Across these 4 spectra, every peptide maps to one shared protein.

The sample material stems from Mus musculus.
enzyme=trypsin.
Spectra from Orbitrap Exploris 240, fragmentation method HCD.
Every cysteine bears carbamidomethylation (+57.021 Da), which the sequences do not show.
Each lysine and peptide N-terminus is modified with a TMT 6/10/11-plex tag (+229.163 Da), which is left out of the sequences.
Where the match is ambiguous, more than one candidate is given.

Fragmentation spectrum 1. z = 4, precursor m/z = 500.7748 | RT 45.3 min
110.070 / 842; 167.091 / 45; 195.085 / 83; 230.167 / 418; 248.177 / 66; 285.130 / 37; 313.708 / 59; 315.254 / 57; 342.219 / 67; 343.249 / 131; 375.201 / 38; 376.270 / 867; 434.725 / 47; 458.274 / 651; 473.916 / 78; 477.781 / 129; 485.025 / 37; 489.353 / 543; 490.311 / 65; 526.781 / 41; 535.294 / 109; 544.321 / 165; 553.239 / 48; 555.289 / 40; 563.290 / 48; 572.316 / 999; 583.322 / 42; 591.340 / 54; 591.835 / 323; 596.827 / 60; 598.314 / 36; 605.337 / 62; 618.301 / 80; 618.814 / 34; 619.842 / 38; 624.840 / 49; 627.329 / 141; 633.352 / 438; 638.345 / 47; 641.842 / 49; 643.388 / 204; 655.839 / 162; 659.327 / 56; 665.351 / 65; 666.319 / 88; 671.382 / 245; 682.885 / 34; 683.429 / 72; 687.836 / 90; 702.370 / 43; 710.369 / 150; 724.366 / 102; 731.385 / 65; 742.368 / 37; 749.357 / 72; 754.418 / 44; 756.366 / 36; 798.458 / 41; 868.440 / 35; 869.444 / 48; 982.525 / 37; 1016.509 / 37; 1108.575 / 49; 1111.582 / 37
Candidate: LDNVM(ox)LDRDGHIK (0.99)
Explained peaks: Imm-H at 110.070, int. GH-CO at 167.091, int. GH at 195.085, tag ion at 230.167, y3 2+ at 313.708, a1 at 315.254, y4 2+ at 342.219, b1 at 343.249, y1 at 376.270, b2 at 458.274, y6 2+ at 477.781, y2 at 489.353, y7-NH3 2+ at 526.781, y7 2+ at 535.294, a3 at 544.321, b3-NH3 at 555.289, b3 at 572.316, y8-NH3 2+ at 583.322, y8 2+ at 591.835, y9-CH4SO 2+ at 633.352, a4 at 643.388, b9 2+ at 659.327, y9 2+ at 665.351, b4 at 671.382, y4 at 683.429, b10 2+ at 687.836, b5-CH4SO at 754.418, b11 2+ at 756.366, y5 at 798.458, b7-CH4SO at 982.525

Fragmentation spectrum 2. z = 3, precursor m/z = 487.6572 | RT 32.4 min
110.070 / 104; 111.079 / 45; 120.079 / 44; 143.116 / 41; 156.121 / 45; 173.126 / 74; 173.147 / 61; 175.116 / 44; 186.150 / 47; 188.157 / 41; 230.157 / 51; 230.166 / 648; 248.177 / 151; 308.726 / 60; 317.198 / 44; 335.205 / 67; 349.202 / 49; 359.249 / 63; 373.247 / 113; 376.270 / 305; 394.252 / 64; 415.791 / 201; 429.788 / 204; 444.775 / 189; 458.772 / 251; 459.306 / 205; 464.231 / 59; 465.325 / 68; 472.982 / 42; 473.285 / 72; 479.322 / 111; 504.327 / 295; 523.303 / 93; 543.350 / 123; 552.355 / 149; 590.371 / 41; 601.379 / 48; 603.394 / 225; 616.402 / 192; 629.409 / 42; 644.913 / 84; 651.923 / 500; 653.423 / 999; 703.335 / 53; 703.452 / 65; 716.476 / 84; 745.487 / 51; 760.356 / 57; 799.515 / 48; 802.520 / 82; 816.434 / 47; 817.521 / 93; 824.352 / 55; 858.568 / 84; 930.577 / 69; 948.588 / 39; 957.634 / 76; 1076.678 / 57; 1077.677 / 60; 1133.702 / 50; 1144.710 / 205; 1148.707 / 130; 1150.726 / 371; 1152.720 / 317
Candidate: GKTLVQK (0.99)
Explained peaks: tag ion at 230.166, b3 2+ at 373.247, y1 at 376.270, b4 2+ at 429.788, b5 2+ at 479.322, y2 at 504.327, b6 2+ at 543.350, y3 at 603.394, y4 at 716.476, b3 at 745.487, y5-H2O at 799.515, y5 at 817.521, b4 at 858.568, b5 at 957.634

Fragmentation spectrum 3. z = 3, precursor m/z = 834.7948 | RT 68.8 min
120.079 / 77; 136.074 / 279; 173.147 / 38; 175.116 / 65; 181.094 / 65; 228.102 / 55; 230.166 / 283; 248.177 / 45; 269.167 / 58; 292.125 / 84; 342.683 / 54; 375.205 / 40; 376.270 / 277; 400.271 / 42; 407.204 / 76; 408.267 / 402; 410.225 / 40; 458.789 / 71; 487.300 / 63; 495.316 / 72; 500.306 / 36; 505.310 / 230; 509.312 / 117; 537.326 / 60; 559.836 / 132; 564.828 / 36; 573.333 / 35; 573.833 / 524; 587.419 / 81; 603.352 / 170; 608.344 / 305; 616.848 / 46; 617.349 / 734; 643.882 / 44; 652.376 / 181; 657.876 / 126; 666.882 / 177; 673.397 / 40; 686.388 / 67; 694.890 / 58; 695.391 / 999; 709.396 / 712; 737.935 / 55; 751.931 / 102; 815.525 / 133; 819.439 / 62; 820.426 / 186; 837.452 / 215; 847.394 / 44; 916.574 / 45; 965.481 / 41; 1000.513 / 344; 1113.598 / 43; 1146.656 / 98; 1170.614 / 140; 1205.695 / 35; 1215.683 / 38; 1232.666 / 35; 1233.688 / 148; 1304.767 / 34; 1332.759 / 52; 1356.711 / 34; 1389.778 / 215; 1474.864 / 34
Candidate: KLDTTESVGIYQGFEK (0.99)
Explained peaks: Imm-F at 120.079, Imm-Y at 136.074, tag ion at 230.166, int. YQ at 292.125, y1 at 376.270, b3 2+ at 408.267, y5-H2O 2+ at 410.225, b4 2+ at 458.789, y2-H2O at 487.300, b5-H2O 2+ at 500.306, y2 at 505.310, b5 2+ at 509.312, b6-H2O 2+ at 564.828, b6 2+ at 573.833, b1 at 587.419, b7-H2O 2+ at 608.344, b7 2+ at 617.349, y3 at 652.376, b8-H2O 2+ at 657.876, b8 2+ at 666.882, b9-H2O 2+ at 686.388, b9 2+ at 695.391, y4 at 709.396, b10 2+ at 751.931, b3 at 815.525, y5-H2O at 819.439, y5-NH3 at 820.426, y5 at 837.452, b4 at 916.574, y6 at 1000.513, y7 at 1113.598, b6 at 1146.656, y8 at 1170.614, a7 at 1205.695, b7-H2O at 1215.683, b7 at 1233.688, a8 at 1304.767, b8 at 1332.759, y10 at 1356.711, b9 at 1389.778

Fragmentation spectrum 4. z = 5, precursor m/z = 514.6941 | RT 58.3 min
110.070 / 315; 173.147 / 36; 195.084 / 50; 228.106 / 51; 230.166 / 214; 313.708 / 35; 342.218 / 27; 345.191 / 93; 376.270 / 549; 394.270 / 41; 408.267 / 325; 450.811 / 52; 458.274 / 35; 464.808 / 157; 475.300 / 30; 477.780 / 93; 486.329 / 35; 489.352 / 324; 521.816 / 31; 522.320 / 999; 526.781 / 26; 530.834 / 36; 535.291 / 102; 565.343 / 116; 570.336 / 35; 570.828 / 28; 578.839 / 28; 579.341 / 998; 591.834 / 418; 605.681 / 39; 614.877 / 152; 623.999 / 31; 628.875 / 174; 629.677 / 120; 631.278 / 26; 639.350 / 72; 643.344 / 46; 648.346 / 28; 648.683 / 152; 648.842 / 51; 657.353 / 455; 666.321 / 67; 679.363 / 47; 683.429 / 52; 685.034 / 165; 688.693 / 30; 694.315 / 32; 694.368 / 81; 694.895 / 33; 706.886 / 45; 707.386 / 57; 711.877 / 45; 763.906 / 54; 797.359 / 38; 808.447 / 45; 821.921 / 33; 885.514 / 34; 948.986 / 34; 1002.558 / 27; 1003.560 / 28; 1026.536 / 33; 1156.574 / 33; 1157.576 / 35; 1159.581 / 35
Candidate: DLKLDNVMLDRDGHIK (0.99)
Explained peaks: Imm-H at 110.070, int. GH at 195.084, tag ion at 230.166, y3 2+ at 313.708, y4 2+ at 342.218, b1 at 345.191, y1 at 376.270, b3 2+ at 408.267, b2 at 458.274, b4 2+ at 464.808, y6 2+ at 477.780, y2 at 489.352, b5 2+ at 522.320, y7-NH3 2+ at 526.781, y7 2+ at 535.291, b6-H2O 2+ at 570.336, b6-NH3 2+ at 570.828, b6 2+ at 579.341, y8 2+ at 591.834, b7 2+ at 628.875, b12 3+ at 629.677, y9-H2O 2+ at 648.346, b13 3+ at 648.683, y9-NH3 2+ at 648.842, y9 2+ at 657.353, y4 at 683.429, b14 3+ at 694.368, y10 2+ at 706.886, y10 2+ isotope at 707.386, y11 2+ at 763.906, b10 2+ at 808.447

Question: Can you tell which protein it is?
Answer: Protein kinase C delta type (Prkcd, P28867).

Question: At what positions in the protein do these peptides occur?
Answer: GKTLVQK (41-47), KLDTTESVGIYQGFEK (301-316), DLKLDNVMLDRDGHIK (471-486), LDNVMLDRDGHIK (474-486).

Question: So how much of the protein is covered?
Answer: 39 of 674 residues; coverage 6%.